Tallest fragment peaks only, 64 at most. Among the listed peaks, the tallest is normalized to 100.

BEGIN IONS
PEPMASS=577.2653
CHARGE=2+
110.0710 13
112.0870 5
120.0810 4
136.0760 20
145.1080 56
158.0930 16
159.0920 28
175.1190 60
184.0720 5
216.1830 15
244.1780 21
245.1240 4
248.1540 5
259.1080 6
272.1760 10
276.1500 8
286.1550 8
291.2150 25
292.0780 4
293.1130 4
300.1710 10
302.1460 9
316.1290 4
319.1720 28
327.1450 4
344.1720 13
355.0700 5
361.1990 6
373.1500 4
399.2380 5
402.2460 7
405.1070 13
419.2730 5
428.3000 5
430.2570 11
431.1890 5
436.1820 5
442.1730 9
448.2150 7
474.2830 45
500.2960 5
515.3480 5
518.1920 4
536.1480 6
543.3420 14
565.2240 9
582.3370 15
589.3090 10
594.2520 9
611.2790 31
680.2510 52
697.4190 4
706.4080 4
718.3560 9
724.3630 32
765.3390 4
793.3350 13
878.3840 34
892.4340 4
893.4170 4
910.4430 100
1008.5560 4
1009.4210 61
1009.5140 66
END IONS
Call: (itraq4)-MC(cam)EDLWR (confident)
Modified residues: an iTRAQ 4-plex tag on the N-terminus and carbamidomethylation on C2
Elemental formula: C46[13C]3H76N13[15N]O14S2
Calculated monoisotopic mass: 1152.5178 Da
Cleavages seen: 6 of 6
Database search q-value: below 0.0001
Source protein: UDP-glucose 4-epimerase (Gale, Q8R059)
Position in protein: 328-334
Taxon: Mus musculus
Order not fixed by the main ion series: none
Fragment assignments: 112.0870: immonium R-NH3, 145.1080: intact tag, 158.0930: y1-NH3, 159.0920: immonium W, 175.1190: y1, 248.1540: a1, 276.1500: b1, 286.1550: y4-H2O(2+), 344.1720: y2-NH3, 361.1990: y2, 405.1070: internal-C(cam)ED, 436.1820: b2, 474.2830: y3, 518.1920: internal-C(cam)EDL, 565.2240: b3, 589.3090: y4, 680.2510: b4, 718.3560: y5, 765.3390: a5, 793.3350: b5, 878.3840: y6

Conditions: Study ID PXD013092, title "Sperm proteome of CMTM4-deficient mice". Species of origin: Mus musculus. The sample: material: sperm; itraq mix: Cmtm4 knockout and wild type. Digestion enzyme: trypsin. Mass spectrometer: Q Exactive.